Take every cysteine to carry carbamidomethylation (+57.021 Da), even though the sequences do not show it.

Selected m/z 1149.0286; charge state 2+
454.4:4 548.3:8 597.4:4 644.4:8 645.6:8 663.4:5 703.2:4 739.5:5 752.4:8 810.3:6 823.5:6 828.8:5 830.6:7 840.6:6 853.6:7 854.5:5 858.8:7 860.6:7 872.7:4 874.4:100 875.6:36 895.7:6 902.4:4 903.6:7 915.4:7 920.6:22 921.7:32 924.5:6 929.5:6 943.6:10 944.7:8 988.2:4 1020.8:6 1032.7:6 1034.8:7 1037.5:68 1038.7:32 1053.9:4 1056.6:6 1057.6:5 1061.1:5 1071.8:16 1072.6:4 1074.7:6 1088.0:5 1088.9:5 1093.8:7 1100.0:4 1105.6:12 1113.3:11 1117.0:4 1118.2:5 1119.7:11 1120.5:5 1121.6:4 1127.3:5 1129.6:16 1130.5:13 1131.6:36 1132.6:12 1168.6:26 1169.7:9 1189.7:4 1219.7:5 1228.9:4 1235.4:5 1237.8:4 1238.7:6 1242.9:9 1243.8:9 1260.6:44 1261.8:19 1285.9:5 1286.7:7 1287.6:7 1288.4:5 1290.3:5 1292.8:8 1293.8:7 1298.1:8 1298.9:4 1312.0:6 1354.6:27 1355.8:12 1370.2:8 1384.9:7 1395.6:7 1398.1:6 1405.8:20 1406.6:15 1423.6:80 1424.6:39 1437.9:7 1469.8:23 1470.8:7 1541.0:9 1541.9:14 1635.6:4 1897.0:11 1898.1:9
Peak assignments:
* 548.3 = y(4)
* 663.4 = y(5)
* 874.4 = y(7)
* 1037.5 = y(8)
* 1168.6 = y(9)
* 1354.6 = y(10)
* 1469.8 = y(11)
* 644.4 = b(7)
* 943.6 = b(10)
* 1129.6 = b(11)
* 1260.6 = b(12)
* 1423.6 = b(13)
* 1897.0 = b(17)
* 739.5 = b(8)-H2O
* 1405.8 = b(13)-H2O
* 1038.7 = y(8) 13C
* 1130.5 = b(11) 13C
* 1169.7 = y(9) 13C
* 1355.8 = y(10) 13C
* 1406.6 = b(13)-H2O 13C
* 1424.6 = b(13) 13C
* 1470.8 = y(11) 13C
* 1898.1 = b(17) 13C
Suggested sequence: ALATSEALADWMYPNDFEPR
Posterior probability: 0.99
Calculated mass: 2296.0470 Da
Intensity explained: 49%
Bonds covered: 9 of 19
From protein: Activator of Hsp90 ATPase homologue 1/2-like C-terminal domain-containing protein (MXAN_7502, Q1CVG8)
Precursor neutral mass: 2296.043 Da
Order not shown by the fragments: A1-A7, L8-A9, P14-N15, E18-R20

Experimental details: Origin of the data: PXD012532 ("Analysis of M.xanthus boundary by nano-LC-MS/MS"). Organism(s): Myxococcus xanthus DK 1622. Recorded for this sample: strain: DK1622; material: colony cells from interaction zone; medium: CTT agar (1.5%); pairing: wild type with wild type (non-boundary); genotype: wild type. Proteins were digested with trypsin. Peptides were fragmented with CID and the spectra were recorded on LTQ Orbitrap Velos. Fragment m/z values are accurate only to about 0.5.